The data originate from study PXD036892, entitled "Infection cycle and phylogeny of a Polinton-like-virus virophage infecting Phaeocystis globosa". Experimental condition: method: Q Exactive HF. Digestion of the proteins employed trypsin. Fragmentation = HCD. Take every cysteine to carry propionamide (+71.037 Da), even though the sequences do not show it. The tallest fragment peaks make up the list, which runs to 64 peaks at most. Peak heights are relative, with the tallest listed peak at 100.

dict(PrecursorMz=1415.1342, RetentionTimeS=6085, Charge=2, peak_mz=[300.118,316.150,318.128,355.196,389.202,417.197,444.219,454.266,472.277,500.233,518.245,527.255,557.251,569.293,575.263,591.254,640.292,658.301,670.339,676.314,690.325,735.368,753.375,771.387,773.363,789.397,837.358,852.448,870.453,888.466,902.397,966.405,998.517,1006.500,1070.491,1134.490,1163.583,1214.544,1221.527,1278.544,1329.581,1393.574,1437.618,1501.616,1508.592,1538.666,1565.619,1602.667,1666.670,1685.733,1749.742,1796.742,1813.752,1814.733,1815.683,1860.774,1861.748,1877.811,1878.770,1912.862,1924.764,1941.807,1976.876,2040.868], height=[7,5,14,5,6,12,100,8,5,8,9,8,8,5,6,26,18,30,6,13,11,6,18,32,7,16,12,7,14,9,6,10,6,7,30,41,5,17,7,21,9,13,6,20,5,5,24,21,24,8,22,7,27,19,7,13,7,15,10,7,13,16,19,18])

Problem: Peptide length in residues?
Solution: 27 amino acid residues.

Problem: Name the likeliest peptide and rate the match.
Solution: TTDVTGTIVQFTGDDGSPAEM[+15.9949]VM[+15.9949]PGDR
Match probability: 99%
Other possibilities: -

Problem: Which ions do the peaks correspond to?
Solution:
ion	m/z
y_4	444.219
y_10	1134.490
b_8-18	771.387
b_7-18	658.301
y_10-64	1070.491
y_17	1813.752
y_5	591.254
y_16	1666.670
y_15	1565.619
y_17-64	1749.742
y_16-64	1602.667
y_12	1278.544
y_15-64	1501.616
y_19-64	1976.876
y_19	2040.868
y_12-64	1214.544
y_18	1941.807
b_8	789.397
b_3	318.128
b_9-18	870.453
y_18-17	1924.764
b_7	676.314
y_13	1393.574
y_7	837.358
b_4	417.197
y_6	690.325
y_8	966.405
y_13-64	1329.581
b_5	518.245
b_9	888.466
b_6-18	557.251
y_5-64	527.255
b_5-18	500.233
y_7-64	773.363
b_3-18	300.118
y_11	1221.527
y_8-64	902.397
a_4	389.202
b_6	575.263
b_10-18	998.517
int TDV	316.150
y_14	1508.592
b_11	1163.583

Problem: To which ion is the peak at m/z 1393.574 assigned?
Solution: The ion y_13 gives the peak at m/z 1393.574; it corresponds to the last 13 residues (DGSPAEMVMPGDR), charge 1+.